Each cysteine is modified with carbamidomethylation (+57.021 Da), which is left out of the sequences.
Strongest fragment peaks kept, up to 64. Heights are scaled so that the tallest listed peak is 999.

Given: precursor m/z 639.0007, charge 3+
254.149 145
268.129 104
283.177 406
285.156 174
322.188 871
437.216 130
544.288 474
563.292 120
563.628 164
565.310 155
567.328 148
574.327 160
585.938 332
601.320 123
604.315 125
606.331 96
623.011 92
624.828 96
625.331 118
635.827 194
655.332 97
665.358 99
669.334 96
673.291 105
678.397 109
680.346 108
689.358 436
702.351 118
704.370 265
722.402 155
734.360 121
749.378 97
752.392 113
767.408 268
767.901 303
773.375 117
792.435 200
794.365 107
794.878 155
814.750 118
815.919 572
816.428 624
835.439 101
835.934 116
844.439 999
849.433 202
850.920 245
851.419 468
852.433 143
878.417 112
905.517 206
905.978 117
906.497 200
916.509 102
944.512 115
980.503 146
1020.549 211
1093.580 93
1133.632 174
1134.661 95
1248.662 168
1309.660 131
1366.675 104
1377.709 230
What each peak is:
254.149,internal PGV
268.129,b3-NH3
285.156,b3
322.188,y2
437.216,y3
544.288,y14^3
563.292,y15^3
563.628,y15^3 isotope
565.310,y4
567.328,y9^2
624.828,y10^2
625.331,y10^2 isotope
678.397,y5
680.346,y11-H2O^2
689.358,y11^2
767.408,y13^2
792.435,y6
815.919,y14^2
835.439,y15-H2O^2
835.934,y15-NH3^2
844.439,y15^2
878.417,b9-NH3
905.517,y7
1020.549,y8
1133.632,y9
1248.662,y10
1377.709,y11
Proposed peptide: NLGPGVEDLDLNLKDFR
Assignment confidence: near certain
Runners-up: none in contention
Modified residues: none
Molecular formula: C84H135N23O28
Monoisotopic mass: 1913.9847 Da
Precursor mass error: -2.3 ppm
Matched intensity: 51%
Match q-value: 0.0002
Neutral mass: 1913.980 Da
Residues the ladder does not order: N1-L2, G5-V6, F16-R17

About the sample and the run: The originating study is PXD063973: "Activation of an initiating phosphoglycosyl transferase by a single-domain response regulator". The biological material was derived from Myxococcus xanthus DK 1622. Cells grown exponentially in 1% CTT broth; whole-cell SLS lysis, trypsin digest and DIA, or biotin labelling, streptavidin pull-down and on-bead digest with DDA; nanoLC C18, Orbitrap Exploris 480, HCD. Experimental condition: strain: DK1622 background; material: cells. The protease used was trypsin. Run on Orbitrap Exploris 480, fragmented with HCD.